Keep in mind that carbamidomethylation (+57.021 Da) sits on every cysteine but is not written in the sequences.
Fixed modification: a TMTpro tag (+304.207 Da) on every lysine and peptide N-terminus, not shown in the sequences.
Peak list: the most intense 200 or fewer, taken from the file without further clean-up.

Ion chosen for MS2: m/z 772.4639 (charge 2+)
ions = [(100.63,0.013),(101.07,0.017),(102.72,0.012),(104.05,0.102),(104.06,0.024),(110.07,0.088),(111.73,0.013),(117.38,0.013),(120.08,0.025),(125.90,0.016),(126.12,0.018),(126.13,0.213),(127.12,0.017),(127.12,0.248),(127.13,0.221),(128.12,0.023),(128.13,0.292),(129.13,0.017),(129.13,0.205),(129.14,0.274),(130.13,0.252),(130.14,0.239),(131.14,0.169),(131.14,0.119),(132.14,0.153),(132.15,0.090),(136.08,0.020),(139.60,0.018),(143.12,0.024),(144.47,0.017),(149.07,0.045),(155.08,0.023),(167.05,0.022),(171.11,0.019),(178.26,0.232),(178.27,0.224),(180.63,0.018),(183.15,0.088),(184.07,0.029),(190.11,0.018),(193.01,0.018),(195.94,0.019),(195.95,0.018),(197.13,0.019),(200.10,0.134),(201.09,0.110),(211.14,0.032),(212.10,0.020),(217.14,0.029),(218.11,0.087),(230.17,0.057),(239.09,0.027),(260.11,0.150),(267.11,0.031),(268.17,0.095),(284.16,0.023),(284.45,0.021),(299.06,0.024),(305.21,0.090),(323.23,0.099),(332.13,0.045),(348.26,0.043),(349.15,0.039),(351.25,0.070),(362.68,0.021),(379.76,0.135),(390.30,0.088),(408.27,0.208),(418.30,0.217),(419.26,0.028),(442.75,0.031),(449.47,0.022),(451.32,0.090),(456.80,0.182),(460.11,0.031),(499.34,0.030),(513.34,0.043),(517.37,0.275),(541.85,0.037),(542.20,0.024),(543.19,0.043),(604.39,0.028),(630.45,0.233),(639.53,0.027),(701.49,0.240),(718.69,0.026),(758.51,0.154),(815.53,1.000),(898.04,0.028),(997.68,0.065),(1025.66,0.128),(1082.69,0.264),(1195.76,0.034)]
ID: LVLAGGPLGIMQA (confidence 99%)
Modified residues: only the fixed ones
Chemical formula: C64[13C]7H123N15[15N]2O18S
Calculated mass: 1542.9128 Da
Share of listed intensity explained: 72%
Cleavages seen: 10 of 12
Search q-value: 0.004
Protein: Isovaleryl-CoA dehydrogenase, mitochondrial (Ivd, Q9JHI5)
Protein positions: 286-298
Neutral mass: 1542.913 Da
Peptide ends: one end was not made by the enzyme
Stretches of unproven order: P7-L8, Q12-A13
Identified fragments:
y2+ +QA 218.11
y3+ +M 349.15
b1+ +L 418.30
b2+ +V 517.37
b3+ +L 630.45
b4+ +A 701.49
b5+ +G 758.51
b6+ +G 815.53
b8+ +PL 1025.66
b9+ +G 1082.69
y2-H2O+ 200.10
y2-NH3+ 201.09
y3-NH3+ 332.13
a1+ 390.30
a8+ 997.68
int(LG-CO) 143.12
int(GP) 155.08
int(LG) 171.11
int(PL-CO) 183.15
int(PL) 211.14
int(GGP) 212.10
int(MQ) 260.11
int(GPL) 268.17
imm(Q) 101.07
imm(M) 104.05
cleaved tag 305.21
reporter ion 126.12
reporter ion 126.13
reporter ion 127.12
reporter ion 127.12
reporter ion 127.13
reporter ion 128.12
reporter ion 128.13
reporter ion 129.13
reporter ion 129.13
reporter ion 129.14
reporter ion 130.13
reporter ion 130.14
reporter ion 131.14
reporter ion 131.14
reporter ion 132.14
reporter ion 132.15

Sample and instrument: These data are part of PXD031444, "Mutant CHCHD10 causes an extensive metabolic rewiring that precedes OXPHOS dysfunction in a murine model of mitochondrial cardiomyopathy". Sample species: Mus musculus. Recorded for this sample: material: heart. Proteins were subjected to digestion with trypsin. Instrument: Orbitrap Fusion Lumos (fragmentation by HCD).